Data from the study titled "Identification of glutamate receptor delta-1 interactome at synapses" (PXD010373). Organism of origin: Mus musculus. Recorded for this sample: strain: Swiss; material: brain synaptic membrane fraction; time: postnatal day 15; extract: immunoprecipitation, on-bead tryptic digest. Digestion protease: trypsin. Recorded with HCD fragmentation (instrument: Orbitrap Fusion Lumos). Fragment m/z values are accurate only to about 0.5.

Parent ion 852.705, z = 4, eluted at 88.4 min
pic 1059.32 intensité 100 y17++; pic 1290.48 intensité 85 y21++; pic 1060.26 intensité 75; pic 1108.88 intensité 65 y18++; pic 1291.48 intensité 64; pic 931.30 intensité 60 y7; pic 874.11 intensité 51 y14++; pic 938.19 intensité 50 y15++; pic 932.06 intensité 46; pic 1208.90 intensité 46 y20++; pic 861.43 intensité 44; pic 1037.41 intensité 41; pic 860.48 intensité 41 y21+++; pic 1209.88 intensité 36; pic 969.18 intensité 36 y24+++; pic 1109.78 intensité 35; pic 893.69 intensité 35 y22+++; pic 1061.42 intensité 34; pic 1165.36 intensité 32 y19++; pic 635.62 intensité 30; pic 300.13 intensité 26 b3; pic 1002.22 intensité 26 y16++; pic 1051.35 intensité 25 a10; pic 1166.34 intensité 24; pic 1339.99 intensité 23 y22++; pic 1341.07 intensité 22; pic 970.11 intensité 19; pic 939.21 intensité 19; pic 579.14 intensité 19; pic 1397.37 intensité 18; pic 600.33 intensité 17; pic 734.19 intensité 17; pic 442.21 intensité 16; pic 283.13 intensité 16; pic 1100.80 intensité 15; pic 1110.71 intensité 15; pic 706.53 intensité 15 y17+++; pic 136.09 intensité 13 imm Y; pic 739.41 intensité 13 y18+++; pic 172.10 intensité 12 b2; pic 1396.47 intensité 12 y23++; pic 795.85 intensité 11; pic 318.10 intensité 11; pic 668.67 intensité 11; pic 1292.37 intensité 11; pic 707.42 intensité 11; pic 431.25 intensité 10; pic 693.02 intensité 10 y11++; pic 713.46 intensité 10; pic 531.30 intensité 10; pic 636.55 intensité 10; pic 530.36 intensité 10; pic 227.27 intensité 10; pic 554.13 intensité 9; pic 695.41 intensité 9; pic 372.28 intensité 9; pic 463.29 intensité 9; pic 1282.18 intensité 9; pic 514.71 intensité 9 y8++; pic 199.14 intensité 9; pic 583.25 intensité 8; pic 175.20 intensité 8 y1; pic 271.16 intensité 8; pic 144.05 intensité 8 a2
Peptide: NGQGFILVYSLVNQQSFQDIKPMRDQIIR, 99%
Modifications: none; Chemical formula: C152H243N43O44S; Theoretical neutral mass: 3406.7820 Da